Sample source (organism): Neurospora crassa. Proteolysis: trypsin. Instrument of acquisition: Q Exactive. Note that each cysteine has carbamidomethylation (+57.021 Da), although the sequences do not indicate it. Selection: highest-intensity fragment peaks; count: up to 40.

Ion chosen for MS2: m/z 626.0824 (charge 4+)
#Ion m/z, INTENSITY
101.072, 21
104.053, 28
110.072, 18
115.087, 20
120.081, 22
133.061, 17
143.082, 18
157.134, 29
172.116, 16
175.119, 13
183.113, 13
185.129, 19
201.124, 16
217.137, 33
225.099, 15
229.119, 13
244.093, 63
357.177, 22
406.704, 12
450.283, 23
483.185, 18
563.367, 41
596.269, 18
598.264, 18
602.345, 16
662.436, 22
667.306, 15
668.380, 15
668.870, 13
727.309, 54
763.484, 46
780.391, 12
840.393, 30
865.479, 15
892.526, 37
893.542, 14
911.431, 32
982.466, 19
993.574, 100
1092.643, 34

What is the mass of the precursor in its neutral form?
2500.300 Da = 4 × (m/z − 1.00728).

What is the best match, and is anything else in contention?
MISHEELAAALDQVTETVIFRK
Estimated probability: 0.99

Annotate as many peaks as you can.
101.072 imm. Q, 104.053 imm. M, 110.072 imm. H, 115.087 int(AA-CO), 120.081 imm. F, 143.082 int(AA), 157.134 int(LA-CO), 183.113 int(IS-H2O), 185.129 int(LA), 201.124 int(IS), 217.137 a2, 225.099 int(SH), 229.119 int(LD), 244.093 int(DQ), 357.177 int(LDQ), 450.283 y3, 483.185 int(SHEE), 563.367 y4, 598.264 b5, 602.345 y10-NH3 2+, 662.436 y5, 727.309 b6, 763.484 y6, 840.393 b7, 892.526 y7, 911.431 b8, 982.466 b9, 993.574 y8, 1092.643 y9

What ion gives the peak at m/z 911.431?
m/z 911.431 is identified as b8, representing the first 8 residues (MISHEELA), charge 1+.